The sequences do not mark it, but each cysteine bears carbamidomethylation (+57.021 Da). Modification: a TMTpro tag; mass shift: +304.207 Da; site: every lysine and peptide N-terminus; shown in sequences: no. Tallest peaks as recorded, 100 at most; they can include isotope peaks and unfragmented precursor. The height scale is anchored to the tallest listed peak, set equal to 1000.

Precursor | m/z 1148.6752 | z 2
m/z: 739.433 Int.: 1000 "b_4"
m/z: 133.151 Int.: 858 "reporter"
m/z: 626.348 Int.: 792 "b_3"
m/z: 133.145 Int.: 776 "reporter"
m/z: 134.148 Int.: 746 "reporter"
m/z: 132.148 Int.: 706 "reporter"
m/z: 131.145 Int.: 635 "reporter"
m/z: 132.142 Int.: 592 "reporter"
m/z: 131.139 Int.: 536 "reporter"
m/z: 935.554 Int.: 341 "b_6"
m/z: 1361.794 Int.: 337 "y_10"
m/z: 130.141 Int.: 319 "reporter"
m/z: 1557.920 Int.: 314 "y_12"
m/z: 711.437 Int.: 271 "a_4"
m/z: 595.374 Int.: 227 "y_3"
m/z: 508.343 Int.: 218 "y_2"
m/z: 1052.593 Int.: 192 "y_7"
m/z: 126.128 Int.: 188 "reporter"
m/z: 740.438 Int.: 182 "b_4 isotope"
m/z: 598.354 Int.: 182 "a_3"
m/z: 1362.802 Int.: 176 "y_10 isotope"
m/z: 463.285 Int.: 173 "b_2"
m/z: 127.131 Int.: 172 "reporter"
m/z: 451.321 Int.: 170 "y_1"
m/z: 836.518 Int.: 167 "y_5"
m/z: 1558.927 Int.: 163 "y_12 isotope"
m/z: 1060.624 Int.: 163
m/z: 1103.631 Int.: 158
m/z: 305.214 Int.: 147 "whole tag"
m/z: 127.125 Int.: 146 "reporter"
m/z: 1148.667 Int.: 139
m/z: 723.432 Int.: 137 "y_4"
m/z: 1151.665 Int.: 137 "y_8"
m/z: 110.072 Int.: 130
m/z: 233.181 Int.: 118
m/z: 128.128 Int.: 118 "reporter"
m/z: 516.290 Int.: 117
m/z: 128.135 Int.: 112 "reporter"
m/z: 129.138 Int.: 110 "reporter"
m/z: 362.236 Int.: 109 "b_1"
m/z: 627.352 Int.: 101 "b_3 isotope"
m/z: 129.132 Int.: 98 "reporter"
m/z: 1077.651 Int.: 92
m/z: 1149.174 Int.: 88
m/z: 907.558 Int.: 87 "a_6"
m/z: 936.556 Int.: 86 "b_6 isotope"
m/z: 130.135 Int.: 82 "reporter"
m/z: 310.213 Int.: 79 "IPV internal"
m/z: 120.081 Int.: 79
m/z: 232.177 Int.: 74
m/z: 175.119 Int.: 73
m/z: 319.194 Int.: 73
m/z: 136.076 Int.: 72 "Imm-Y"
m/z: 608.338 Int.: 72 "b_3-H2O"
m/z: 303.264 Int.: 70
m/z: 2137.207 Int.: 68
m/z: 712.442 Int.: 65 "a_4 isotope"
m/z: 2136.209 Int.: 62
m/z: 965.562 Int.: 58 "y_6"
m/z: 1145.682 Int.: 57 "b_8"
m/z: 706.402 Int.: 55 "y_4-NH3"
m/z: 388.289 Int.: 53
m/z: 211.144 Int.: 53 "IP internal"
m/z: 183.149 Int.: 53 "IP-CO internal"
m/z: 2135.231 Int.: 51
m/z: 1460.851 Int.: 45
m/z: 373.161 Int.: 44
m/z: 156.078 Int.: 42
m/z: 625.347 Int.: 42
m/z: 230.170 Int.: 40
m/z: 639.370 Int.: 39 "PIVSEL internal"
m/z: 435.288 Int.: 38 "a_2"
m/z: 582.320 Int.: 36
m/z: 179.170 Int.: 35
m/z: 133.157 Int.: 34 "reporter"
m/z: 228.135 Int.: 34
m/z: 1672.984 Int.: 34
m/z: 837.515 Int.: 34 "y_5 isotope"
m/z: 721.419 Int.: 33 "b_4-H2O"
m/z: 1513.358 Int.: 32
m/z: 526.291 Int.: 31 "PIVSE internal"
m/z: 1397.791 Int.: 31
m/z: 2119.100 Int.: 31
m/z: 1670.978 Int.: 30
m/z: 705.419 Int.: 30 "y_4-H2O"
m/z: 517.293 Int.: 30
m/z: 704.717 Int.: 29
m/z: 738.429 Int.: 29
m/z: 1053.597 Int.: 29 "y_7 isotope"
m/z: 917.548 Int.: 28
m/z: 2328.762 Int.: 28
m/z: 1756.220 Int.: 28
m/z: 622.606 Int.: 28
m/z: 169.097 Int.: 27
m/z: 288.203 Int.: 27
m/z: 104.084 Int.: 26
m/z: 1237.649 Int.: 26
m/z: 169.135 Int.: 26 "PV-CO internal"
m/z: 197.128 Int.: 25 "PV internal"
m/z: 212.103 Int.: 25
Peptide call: GTYIPVPIVSELQSGK
Certainty: almost certain
Calculated monoisotopic mass: 2295.3335 Da; Explained intensity: 84%; Cleavages seen: 13 of 15; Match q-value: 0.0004; Residues the ladder does not order: P5-V6, P7-I8

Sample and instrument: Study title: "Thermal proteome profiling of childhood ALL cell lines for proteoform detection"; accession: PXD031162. organism=Homo sapiens. Recorded for this sample: material: cells; health: childhood B cell precursor acute lymphoblastic leukemia; extract: soluble protein after heat treatment; fraction: 55. Protease: trypsin. MS instrument: Q Exactive HF | fragmentation: HCD.